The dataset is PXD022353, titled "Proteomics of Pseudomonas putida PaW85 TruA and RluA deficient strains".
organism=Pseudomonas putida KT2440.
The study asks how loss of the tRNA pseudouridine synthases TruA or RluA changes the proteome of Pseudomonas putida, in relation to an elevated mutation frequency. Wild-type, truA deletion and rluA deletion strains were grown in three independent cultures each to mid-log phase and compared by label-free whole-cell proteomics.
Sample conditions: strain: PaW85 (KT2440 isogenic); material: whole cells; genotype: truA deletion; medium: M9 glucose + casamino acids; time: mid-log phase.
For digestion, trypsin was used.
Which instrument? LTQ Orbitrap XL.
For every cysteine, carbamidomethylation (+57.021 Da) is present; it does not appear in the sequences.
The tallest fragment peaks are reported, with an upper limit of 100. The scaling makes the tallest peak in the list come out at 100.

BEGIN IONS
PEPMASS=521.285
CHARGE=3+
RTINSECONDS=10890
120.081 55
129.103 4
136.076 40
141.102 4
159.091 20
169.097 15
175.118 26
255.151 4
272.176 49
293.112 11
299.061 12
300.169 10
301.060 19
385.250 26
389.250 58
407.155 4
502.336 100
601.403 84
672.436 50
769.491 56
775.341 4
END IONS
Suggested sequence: WIYENSPAVLTLR 80% or WLYDNTPAVLTLR 15%
Marked peaks under the best match:
136.08,immonium Y
141.10,int. PA-28
159.09,immonium W
169.10,int. PA
175.12,y(1)
272.18,a(2)
293.11,int. YE
300.17,b(2)
385.25,y(7)(2+)
389.25,y(3)
407.16,int. YEN
502.34,y(4)
601.40,y(5)
672.44,y(6)
769.49,y(7)
775.34,b(6)-18